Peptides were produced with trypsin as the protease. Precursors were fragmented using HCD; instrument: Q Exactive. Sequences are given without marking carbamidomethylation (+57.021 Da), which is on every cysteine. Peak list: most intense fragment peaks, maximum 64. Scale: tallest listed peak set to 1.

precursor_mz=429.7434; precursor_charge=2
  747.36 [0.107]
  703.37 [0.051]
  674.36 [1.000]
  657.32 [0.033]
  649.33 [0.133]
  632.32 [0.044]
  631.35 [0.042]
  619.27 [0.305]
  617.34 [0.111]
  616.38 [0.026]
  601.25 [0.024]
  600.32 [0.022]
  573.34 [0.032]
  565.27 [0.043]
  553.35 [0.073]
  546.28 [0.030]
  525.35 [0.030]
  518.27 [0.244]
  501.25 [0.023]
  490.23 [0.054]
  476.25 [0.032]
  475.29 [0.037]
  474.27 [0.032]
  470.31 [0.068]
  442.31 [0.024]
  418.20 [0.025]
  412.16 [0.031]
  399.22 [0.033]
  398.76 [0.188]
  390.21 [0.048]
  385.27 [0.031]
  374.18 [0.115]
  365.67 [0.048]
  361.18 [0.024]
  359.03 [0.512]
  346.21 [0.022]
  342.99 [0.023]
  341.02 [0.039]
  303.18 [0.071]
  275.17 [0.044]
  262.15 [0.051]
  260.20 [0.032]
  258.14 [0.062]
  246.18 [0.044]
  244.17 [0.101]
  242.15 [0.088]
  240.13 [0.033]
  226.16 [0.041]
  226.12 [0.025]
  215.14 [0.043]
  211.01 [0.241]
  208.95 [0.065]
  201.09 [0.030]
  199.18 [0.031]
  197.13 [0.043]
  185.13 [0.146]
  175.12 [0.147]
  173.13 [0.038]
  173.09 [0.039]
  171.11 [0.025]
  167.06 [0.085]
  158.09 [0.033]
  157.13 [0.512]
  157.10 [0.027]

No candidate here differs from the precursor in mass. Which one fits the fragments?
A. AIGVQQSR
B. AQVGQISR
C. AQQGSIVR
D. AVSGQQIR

Best fit: A
A count of matched b and y ions gives 8 for A, 2 for B, 1 for C and 3 for D.

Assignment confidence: 99%
Labelled peaks:
674.36 y6+
157.13 a2+
518.27 y4+
175.12 y1+
185.13 b2+
617.34 y5+
242.15 b3+
262.15 y2+
390.21 y3+
158.09 y1-NH3+
157.10 int GV
171.11 int IG